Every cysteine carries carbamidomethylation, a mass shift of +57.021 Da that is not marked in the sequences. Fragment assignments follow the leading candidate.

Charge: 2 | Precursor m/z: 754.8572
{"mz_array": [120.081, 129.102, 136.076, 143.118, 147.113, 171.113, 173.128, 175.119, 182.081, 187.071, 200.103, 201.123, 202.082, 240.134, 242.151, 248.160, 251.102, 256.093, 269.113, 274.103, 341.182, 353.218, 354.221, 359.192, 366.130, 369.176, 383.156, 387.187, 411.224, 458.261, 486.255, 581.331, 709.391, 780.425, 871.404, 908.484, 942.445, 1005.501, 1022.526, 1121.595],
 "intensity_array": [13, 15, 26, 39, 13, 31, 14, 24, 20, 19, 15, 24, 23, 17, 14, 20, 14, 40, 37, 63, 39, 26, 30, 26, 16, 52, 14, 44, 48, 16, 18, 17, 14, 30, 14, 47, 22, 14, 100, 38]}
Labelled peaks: {"136.08": "imm(Y)", "143.12": "a2+", "171.11": "b2+", "182.08": "y1+", "242.15": "b3+", "251.10": "y2-H2O+", "269.11": "y2+", "366.13": "y3-NH3+", "383.16": "y3+", "871.40": "b9+", "942.45": "b10+"}
Interpretation: AVAQGQCGVALANSY, 0.90
Modifications: only the fixed ones
Molecular formula: C63H101N19O22S
Precursor error: -6.0 ppm
Share of listed intensity explained: 22%
Backbone bonds with an ion: 7 of 14
Order not shown by the fragments: A1-V2, Q4-V9, L11-A12

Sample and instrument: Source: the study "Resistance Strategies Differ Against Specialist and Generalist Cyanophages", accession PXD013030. Conditions of this sample: organism: Synechococcus; treatment: cyanophage infection. Digestion enzyme: trypsin. Fragmentation by HCD; spectra measured on Q Exactive.